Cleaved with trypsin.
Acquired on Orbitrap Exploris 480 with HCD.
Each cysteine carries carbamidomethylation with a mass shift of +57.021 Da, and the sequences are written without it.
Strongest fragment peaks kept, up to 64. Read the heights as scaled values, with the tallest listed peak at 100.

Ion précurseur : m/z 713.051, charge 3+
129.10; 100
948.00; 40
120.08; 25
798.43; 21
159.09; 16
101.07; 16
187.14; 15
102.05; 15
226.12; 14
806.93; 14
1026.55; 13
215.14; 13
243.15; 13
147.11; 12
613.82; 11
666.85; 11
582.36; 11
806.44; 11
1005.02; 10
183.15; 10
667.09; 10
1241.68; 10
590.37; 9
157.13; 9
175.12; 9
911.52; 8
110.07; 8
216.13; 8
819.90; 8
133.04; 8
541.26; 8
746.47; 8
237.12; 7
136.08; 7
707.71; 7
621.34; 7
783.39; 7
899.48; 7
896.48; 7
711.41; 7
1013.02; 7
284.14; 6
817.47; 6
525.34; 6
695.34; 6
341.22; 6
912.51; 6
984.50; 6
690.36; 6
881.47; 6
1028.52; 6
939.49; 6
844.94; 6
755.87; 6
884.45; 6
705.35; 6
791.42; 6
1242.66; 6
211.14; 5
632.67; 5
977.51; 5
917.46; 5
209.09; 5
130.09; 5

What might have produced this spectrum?
KNPWWAISKDISEGPPAIK
Confidence in the match: confident, 99%
Runners-up: none close

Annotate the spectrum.
147.11: y1 | 525.34: y5 | 582.36: y6 | 711.41: y7 | 798.43: y8 | 911.52: y9 | 1026.55: y10 | 1241.68: y12 | 621.34: y12++ | 806.44: y15++ | 899.48: y16++ | 948.00: y17++ | 1005.02: y18++ | 243.15: b2 | 783.39: b6 | 896.48: b7 | 613.82: b10++ | 939.49: b17++ | 129.10: y1-H2O | 130.09: y1-NH3 | 226.12: b2-NH3 | 695.34: b5-NH3 | 541.26: int(PWWA) | 102.05: immonium E | 159.09: immonium W | 806.93: y15++ isotope

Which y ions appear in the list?
y1, y5, y6, y7, y8, y9, y10, y12, y15, y16, y17 and y18.

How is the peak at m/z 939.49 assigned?
That peak, m/z 939.49, is b17++: the first 17 residues (KNPWWAISKDISEGPPA), charge 2+.